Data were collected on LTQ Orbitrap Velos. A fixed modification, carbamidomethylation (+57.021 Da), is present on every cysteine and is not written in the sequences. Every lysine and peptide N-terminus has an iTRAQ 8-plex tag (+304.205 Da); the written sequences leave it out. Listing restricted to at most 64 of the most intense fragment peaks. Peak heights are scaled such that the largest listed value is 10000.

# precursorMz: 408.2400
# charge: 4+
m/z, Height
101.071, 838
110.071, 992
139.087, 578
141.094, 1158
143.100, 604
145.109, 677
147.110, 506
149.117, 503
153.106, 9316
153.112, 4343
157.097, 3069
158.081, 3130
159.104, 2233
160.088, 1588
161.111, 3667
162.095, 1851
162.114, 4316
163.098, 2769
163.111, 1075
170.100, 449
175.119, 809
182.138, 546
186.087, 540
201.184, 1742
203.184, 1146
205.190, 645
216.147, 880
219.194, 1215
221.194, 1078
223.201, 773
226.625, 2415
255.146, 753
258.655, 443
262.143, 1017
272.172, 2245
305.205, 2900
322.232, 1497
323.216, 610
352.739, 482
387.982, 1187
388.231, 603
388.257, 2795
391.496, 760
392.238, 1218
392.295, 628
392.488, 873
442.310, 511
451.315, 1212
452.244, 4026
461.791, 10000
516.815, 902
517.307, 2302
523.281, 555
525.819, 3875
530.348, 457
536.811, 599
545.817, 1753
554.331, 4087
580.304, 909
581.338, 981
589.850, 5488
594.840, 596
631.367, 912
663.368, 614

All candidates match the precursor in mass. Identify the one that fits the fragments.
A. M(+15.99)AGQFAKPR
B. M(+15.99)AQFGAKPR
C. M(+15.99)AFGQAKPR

A (M(+15.99)AGQFAKPR). Matched b and y ions per candidate: 11 for A, 8 for B and 8 for C.

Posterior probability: 99%
Peak assignments: 101.071 (immonium Q) | 175.119 (y1) | 255.146 (y2-17) | 272.172 (y2) | 352.739 (y3^2+) | 388.257 (y4^2+) | 392.238 (precursor-64^4+) | 392.488 (precursor-64^4+ 13C) | 452.244 (b1) | 461.791 (y5^2+) | 517.307 (y6-17^2+) | 523.281 (b2) | 525.819 (y6^2+) | 545.817 (y7-17^2+) | 554.331 (y7^2+) | 580.304 (b3) | 581.338 (y8-17^2+) | 589.850 (y8^2+)